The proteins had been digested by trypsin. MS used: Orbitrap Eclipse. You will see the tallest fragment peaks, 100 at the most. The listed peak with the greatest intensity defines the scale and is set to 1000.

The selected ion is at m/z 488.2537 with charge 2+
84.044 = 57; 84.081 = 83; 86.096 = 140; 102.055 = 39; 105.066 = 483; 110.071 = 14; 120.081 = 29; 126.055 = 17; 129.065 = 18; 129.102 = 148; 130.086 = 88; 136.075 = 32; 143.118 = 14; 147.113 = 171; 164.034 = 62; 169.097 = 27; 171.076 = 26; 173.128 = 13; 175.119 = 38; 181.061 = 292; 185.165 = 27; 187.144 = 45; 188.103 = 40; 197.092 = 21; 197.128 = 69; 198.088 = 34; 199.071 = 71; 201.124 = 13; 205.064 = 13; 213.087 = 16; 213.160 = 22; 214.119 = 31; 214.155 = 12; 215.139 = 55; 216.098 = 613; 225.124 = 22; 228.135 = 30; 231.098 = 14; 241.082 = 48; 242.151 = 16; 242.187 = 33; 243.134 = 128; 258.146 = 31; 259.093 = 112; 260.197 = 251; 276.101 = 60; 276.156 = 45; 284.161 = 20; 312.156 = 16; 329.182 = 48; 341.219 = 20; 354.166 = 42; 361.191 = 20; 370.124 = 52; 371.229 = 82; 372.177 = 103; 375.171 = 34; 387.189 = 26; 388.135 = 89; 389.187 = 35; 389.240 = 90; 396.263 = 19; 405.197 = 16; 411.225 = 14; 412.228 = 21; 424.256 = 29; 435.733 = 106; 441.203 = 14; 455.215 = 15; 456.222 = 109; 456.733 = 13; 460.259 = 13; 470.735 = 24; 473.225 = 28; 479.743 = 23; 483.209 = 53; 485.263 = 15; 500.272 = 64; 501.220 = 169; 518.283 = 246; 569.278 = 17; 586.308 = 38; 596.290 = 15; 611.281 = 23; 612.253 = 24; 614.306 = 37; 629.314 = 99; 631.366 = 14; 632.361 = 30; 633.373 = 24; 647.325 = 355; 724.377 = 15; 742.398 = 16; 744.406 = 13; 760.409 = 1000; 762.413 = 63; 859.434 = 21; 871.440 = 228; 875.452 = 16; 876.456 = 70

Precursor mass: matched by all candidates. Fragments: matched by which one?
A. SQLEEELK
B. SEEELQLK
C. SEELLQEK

Candidate A. Matched b and y ions stand at 8 for A, 2 for B and 2 for C.

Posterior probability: 99%
Peak assignments: 84.044 = immonium E-H2O, 84.081 = immonium K-NH3, 86.096 = immonium L/I, 102.055 = immonium E, 129.102 = y1-H2O, 130.086 = y1-NH3, 147.113 = y1, 188.103 = a2, 198.088 = b2-H2O, 199.071 = b2-NH3, 214.155 = int QL-CO, 215.139 = int LE-CO, 216.098 = b2, 225.124 = int LE-H2O, 231.098 = int EE-CO, 241.082 = int EE-H2O, 242.151 = int QL, 242.187 = y2-H2O, 243.134 = int LE, 259.093 = int EE, 260.197 = y2, 312.156 = b3-NH3, 329.182 = b3, 354.166 = int LEE-H2O, 370.124 = int EEE-H2O, 371.229 = y3-H2O, 372.177 = int LEE, 388.135 = int EEE, 389.240 = y3, 435.733 = y7-H2O 2+, 441.203 = b4-NH3, 479.743 = p-NH3 2+, 500.272 = y4-H2O, 501.220 = int LEEE, 518.283 = y4, 629.314 = y5-H2O, 647.325 = y5, 742.398 = y6-H2O, 760.409 = y6, 871.440 = y7-NH3